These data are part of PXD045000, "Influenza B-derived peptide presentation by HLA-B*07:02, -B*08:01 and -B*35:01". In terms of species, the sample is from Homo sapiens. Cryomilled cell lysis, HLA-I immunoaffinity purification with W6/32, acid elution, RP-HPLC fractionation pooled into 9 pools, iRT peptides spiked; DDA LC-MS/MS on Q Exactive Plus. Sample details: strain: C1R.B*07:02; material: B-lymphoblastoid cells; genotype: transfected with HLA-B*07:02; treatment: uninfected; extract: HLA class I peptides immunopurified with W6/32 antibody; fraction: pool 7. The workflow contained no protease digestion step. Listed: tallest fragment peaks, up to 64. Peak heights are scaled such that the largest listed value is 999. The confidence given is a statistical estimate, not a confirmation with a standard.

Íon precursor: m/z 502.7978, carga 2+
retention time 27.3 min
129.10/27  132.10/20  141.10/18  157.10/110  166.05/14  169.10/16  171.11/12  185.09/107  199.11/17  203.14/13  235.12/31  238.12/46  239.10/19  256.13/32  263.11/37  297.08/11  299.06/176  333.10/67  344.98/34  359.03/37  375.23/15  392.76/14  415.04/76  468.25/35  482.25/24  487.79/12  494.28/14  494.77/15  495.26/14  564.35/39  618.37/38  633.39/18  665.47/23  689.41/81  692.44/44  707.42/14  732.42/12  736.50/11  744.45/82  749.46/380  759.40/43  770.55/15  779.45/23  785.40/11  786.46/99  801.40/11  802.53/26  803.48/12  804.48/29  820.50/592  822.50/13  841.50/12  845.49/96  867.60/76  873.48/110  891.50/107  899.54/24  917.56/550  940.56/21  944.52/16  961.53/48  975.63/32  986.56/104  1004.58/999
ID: SPAGKRYLL, confident, 99%
PTMs: none; Calculated mass: 1003.5815 Da; Matched intensity: 61%; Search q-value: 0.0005; From protein: Small ribosomal subunit protein mS27 (MRPS27, Q92552); Protein's organism: Homo sapiens
Assignments: 132.10 y1 | 141.10 internal PA-CO | 157.10 a2 | 169.10 internal PA | 185.09 b2 | 238.12 b3-H2O | 256.13 b3 | 375.23 y6++ | 494.28 parent-NH3++ | 564.35 y4 | 692.44 y5 | 749.46 y6 | 803.48 y7-NH3 | 820.50 y7 | 917.56 y8 | 1004.58 parent